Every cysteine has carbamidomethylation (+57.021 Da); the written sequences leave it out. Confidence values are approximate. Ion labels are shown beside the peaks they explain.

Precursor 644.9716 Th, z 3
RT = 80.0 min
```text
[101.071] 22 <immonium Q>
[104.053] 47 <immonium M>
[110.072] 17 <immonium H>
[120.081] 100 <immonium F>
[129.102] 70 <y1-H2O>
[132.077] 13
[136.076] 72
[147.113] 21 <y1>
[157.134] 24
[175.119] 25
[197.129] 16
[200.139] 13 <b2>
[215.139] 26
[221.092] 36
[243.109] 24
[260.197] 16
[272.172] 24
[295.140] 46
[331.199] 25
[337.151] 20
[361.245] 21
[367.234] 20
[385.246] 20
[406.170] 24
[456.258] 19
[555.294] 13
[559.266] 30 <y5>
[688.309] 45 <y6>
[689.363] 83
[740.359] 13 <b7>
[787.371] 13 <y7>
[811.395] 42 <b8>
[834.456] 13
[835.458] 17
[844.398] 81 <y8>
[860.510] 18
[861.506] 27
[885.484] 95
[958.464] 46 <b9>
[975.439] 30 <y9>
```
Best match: KAPQEADAFMGVESGHMK
Probability correct: 99%
PTMs: none | Molecular formula: C82H129N23O27S2 | Calculated mass: 1931.8870 Da | Intensity explained: 44% | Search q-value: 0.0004 | Order not shown by the fragments: K1-A2, P3-D7, S14-M17

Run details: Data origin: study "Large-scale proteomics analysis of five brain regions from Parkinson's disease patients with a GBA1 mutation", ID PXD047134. The sample comes from Homo sapiens. Enzyme used for proteolysis: trypsin. Spectra were acquired by HCD fragmentation; the instrument was Q Exactive HF.